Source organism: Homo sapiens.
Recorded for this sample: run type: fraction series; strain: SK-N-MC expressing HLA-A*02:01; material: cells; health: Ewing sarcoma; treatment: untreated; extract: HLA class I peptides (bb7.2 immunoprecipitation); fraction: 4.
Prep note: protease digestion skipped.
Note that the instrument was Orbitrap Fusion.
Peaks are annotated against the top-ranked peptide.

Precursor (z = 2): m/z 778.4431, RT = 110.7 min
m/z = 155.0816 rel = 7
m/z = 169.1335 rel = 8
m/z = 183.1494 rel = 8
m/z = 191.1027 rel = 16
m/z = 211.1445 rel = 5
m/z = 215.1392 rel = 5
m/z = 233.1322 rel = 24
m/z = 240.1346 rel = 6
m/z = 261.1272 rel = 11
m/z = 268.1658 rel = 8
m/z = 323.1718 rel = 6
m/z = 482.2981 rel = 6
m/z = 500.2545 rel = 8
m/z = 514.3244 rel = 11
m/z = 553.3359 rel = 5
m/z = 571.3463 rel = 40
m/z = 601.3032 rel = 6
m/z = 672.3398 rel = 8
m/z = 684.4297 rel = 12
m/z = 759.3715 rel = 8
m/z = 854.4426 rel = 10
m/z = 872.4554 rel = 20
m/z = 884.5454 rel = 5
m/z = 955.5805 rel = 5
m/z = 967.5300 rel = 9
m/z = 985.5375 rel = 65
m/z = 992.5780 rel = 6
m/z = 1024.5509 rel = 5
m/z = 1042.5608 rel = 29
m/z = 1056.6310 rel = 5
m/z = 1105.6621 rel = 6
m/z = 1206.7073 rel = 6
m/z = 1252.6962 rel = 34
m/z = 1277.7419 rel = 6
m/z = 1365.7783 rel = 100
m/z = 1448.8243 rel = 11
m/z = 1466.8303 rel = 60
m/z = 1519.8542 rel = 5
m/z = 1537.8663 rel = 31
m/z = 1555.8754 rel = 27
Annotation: 191.1027 y2 +TA, 514.3244 y5 +PLL, 571.3463 y6 +G, 684.4297 y7 +L, 884.5454 y9 +SL, 955.5805 y10 +A, 1056.6310 y11 +T, 261.1272 b2 +M(+15.99)L, 500.2545 b5 +PAA, 601.3032 b6 +T, 672.3398 b7 +A, 759.3715 b8 +S, 872.4554 b9 +L, 985.5375 b10 +L, 1042.5608 b11 +G, 1252.6962 b13 +PL, 1365.7783 b14 +L, 1466.8303 b15 +T, 553.3359 y6-H2O, 1277.7419 y14-H2O, 854.4426 b9-H2O, 967.5300 b10-H2O, 1024.5509 b11-H2O, 1448.8243 b15-H2O, 233.1322 a2, 1555.8754 precursor, 155.0816 int. GP, 183.1494 int. LP-CO, 211.1445 int. LP, 215.1392 int. LT, 240.1346 int. PAA, 268.1658 int. LGP
Peptide: M(+15.99)LPAATASLLGPLLTA [almost certain]
Modifications: oxidation on M1 | Calculated monoisotopic mass: 1554.8691 Da | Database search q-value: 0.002 | Protein: Procollagen C-endopeptidase enhancer 1 (PCOLCE, Q15113) | Position in protein: 1-16 | Organism: Homo sapiens | Residues whose order the peaks leave open: M1-L2, P3-A5, P12-L13